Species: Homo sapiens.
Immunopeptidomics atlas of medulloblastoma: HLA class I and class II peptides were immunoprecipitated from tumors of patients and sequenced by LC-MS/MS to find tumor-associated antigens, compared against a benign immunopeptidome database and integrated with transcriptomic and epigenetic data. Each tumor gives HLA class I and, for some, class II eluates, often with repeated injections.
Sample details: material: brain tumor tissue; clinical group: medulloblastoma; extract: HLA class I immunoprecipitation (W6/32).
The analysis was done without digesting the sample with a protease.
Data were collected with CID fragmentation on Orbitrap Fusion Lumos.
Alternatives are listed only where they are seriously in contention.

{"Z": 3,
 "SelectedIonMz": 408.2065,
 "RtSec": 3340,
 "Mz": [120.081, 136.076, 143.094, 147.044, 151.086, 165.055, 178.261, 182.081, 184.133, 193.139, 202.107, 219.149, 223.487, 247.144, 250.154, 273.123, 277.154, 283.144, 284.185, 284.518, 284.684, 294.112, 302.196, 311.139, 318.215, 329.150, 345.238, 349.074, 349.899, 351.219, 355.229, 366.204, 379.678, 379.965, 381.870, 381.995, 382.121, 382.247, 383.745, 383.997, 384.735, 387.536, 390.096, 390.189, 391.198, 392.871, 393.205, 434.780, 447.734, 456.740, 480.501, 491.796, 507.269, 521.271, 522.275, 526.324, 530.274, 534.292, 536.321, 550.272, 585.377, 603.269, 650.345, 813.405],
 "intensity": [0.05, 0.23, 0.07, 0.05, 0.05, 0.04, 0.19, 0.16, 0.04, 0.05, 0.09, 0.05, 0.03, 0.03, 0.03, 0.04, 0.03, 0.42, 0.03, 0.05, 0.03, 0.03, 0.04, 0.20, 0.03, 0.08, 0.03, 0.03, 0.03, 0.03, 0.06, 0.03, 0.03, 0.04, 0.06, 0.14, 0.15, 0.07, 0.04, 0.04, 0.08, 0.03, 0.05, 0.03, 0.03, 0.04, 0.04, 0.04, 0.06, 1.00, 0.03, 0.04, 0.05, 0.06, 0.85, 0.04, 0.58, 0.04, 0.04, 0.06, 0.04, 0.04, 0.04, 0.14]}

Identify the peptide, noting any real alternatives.
YFVPLHHFY [almost certain, 99%]

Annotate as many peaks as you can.
ion	m/z
immonium F	120.081
immonium Y	136.076
y1	182.081
int FV-CO	219.149
int FV	247.144
a2	283.144
b2	311.139
y2	329.150
b7^2	447.734
y7^2	456.740
b8^2	521.271
y8^2	530.274
y4	603.269
y6	813.405

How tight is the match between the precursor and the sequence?
With a calculated m/z of 408.2063, the error comes to +0.5 ppm.

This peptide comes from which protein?
Beta-parvin (PARVB, Q9HBI1), residues 298 to 306.

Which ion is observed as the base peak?
The ion y7^2 gives the peak at m/z 456.740; it corresponds to the last 7 residues (VPLHHFY), charge 2+.